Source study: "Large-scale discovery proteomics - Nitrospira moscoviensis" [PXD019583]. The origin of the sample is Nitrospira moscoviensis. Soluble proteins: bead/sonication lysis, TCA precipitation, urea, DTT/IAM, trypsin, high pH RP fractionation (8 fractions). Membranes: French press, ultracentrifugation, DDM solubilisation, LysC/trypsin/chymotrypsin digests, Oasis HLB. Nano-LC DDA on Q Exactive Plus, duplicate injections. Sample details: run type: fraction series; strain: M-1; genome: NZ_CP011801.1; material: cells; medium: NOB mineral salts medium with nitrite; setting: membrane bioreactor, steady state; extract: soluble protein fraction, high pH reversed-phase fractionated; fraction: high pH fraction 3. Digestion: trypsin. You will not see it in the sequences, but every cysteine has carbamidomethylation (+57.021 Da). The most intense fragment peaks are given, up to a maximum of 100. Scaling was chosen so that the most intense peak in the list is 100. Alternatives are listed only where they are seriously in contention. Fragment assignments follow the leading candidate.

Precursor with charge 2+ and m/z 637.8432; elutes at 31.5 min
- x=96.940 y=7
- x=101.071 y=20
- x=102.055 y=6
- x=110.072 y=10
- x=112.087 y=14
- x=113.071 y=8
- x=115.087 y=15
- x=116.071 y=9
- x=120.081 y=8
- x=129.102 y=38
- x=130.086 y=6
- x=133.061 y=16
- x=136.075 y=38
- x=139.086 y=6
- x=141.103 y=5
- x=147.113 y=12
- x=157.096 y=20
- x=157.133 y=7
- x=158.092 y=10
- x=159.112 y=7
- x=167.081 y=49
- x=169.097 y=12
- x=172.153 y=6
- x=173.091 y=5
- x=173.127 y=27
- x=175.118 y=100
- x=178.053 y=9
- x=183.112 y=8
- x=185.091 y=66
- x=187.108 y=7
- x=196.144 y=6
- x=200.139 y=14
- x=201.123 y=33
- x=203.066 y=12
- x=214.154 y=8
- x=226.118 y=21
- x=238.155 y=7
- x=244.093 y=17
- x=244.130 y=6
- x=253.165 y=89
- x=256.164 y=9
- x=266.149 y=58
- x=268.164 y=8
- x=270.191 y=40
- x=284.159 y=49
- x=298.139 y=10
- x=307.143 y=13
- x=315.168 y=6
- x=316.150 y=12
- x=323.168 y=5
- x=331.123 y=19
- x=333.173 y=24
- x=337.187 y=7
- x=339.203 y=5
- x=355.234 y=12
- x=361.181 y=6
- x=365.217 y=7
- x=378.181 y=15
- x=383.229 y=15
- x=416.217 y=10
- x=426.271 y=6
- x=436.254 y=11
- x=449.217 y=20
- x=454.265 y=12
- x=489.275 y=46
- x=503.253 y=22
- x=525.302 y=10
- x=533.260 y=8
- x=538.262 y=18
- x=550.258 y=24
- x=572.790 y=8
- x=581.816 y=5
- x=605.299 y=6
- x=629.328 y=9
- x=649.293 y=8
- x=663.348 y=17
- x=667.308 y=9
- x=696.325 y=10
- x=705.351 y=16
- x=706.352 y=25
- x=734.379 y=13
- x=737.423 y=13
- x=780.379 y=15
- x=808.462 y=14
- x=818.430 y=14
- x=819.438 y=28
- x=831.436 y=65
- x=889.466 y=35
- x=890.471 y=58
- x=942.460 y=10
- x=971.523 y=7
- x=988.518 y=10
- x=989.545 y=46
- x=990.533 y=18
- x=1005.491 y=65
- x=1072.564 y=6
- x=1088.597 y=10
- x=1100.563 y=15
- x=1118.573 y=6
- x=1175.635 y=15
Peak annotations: [(101.071, "Q immonium"), (102.055, "E immonium"), (112.087, "R-NH3 immonium"), (136.075, "Y immonium"), (158.092, "y1-NH3"), (175.118, "y1"), (253.165, "b2-NH3"), (270.191, "b2"), (339.203, "internal PQL"), (449.217, "y3-H2O"), (503.253, "y8^2"), (538.262, "y4"), (572.790, "y9-NH3^2"), (629.328, "precursor-NH3^2"), (649.293, "y5-H2O"), (667.308, "y5"), (737.423, "b6"), (780.379, "y6"), (808.462, "b7"), (971.523, "b8"), (1005.491, "y8"), (1072.564, "a9"), (1100.563, "b9")]
Rank 1: LRPQLEAYER
Conf.: confident, 99%
PTMs: none
Chemical formula: C56H91N17O17
Error: -4.7 ppm
Explained intensity: 30%
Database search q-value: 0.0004
Precursor neutral mass: 1273.672 Da
Order not fixed by the main ion series: L1-R2, P3-Q4
Probably co-isolated: LSDQPALTAACK [z=2] - y1 147.113, b2 201.123, y2 307.143, b3 316.150, y3 378.181, y5 550.258, y6 663.348, y7 734.379, y8 831.436